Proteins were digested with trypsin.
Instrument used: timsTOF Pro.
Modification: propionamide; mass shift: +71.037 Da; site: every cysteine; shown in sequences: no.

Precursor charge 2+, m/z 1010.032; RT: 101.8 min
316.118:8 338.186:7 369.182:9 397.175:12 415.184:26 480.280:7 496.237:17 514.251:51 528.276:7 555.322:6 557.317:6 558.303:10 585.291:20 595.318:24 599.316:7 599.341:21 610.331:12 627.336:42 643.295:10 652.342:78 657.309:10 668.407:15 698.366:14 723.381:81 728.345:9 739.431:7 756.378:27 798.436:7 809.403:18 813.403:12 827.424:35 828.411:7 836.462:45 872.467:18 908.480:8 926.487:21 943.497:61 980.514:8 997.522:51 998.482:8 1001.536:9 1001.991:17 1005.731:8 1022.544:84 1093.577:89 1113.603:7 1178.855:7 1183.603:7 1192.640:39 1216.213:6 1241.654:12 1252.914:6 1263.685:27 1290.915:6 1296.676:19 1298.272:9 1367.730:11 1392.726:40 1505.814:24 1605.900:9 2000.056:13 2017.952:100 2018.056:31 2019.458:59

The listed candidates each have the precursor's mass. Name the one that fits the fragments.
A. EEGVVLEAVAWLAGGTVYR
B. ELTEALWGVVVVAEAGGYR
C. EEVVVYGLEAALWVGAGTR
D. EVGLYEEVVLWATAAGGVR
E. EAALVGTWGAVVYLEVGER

Best fit: A
Counting the matched b and y ions gives 22 for A, 2 for B, 1 for C, 1 for D and 1 for E.

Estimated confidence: 0.99
Peak annotations: {"338.186": "y2", "595.318": "y5", "652.342": "y6", "723.381": "y7", "836.462": "y8", "1022.544": "y9", "1093.577": "y10", "1192.640": "y11", "1263.685": "y12", "1392.726": "y13", "1505.814": "y14", "316.118": "b3", "415.184": "b4", "514.251": "b5", "627.336": "b6", "756.378": "b7", "827.424": "b8", "926.487": "b9", "997.522": "b10", "1183.603": "b11", "1296.676": "b12", "1367.730": "b13", "872.467": "y17-NH3++", "397.175": "b4-H2O", "496.237": "b5-H2O", "809.403": "b8-H2O", "908.480": "b9-H2O", "599.341": "a6"}